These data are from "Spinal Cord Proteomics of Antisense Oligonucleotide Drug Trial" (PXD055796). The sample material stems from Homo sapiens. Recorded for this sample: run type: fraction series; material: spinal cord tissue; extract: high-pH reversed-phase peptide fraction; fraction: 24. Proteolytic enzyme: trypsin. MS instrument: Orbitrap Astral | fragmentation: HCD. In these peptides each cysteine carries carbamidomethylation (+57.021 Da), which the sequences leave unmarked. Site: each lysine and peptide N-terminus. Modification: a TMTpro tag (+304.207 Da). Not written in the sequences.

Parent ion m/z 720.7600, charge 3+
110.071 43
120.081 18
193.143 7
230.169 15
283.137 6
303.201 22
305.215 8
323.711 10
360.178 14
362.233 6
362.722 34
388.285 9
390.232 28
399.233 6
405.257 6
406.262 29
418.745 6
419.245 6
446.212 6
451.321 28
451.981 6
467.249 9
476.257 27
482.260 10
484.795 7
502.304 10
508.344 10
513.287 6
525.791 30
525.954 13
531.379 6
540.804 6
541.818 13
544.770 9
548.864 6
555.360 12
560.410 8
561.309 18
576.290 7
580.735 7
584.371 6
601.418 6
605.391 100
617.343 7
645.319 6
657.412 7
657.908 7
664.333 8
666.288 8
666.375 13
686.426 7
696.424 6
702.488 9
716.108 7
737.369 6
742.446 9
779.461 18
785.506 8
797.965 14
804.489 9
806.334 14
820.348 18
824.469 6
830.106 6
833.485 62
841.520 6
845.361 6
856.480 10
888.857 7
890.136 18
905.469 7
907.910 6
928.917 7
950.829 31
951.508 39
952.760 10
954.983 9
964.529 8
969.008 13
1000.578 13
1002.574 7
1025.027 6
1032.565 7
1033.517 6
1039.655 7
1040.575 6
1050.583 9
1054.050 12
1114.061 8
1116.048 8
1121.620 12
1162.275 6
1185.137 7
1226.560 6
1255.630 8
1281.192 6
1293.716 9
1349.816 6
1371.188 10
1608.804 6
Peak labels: H immonium (110.071) | y3^2 (303.201) | whole tag (305.215) | b1 (406.262) | y1 (451.321) | y2 (508.344) | y3 (605.391) | int PYLGDV (645.319) | b3 (666.375) | y4 (742.446) | b4 (779.461) | y5 (841.520) | b6 (951.508) | b7-H2O (1032.565) | y7 (1039.655) | b7 (1050.583) | b8 (1121.620)
Ranking:
1. TPYLGDVAVVVHPGK (high)
Elemental formula: C88[13C]14H164N20[15N]4O26
Precursor mass error: -0.8 ppm
Matched intensity: 29%
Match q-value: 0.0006
Protein match: Dihydropyrimidinase-related protein 5 (DPYSL5, Q9BPU6)
Precursor neutral mass: 2159.258 Da
Residues whose order the peaks leave open: P2-Y3, G5-D6